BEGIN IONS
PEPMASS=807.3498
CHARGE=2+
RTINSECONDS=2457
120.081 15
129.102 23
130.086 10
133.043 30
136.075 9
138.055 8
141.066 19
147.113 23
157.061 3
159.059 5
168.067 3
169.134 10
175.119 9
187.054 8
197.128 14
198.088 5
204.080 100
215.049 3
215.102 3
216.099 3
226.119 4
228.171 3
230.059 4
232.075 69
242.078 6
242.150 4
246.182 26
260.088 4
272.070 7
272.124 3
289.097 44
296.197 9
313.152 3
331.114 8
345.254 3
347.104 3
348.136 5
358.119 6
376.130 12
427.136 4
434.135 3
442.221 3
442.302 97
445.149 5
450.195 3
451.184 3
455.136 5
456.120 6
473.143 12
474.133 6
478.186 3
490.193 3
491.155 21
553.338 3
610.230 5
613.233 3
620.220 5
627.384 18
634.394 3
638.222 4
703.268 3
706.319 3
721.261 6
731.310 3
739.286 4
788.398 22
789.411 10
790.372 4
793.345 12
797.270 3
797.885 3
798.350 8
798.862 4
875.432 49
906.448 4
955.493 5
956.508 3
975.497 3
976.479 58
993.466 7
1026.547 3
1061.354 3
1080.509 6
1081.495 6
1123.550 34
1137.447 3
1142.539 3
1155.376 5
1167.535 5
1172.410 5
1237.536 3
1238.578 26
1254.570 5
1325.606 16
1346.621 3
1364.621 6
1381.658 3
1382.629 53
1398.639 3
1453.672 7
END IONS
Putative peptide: C[Carbamidomethyl]AGSDFTSC[Carbamidomethyl]GQ[Deamidated]PVVK
Match probability: 0.95
Alternative assignments: none
Elemental formula: C66H104N18O25S2; Calculated monoisotopic mass: 1612.6861 Da; Precursor mass error: -0.7 ppm; Backbone bonds with an ion: 12 of 14
Annotated peaks:
204.080  a2
442.302  y4
232.075  b2
976.479  y9
1382.629  y13
875.432  y8
289.097  b3
1123.550  y10
133.043  a1
1238.578  y11
246.182  y2
129.102  y1-18
147.113  y1
788.398  y7
491.155  b5
1325.606  y12
120.081  immonium F
197.128  int PV
473.143  b5-18
376.130  b4
169.134  int PV-28
130.086  y1-17
296.197  int PVV
798.350  p-18^2+
1453.672  y14
1364.621  y13-18
358.119  b4-18
721.261  b7-18
242.078  int GSD-18
1172.410  b11
198.088  int AGS-18
610.230  a6
620.220  b6-18
1155.376  b11-17
348.136  a4
260.088  int GSD
638.222  b6
216.099  int AGS
228.171  y2-18
347.104  int C[Carbamidomethyl]GQ[Deamidated]
345.254  y3
434.135  int SC[Carbamidomethyl]GQ[Deamidated]
451.184  int SDFT

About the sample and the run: Biological source: Dicentrarchus labrax. Experimental condition: material: blood serum. Cleaved with trypsin. For these measurements the instrument was Orbitrap Exploris 480.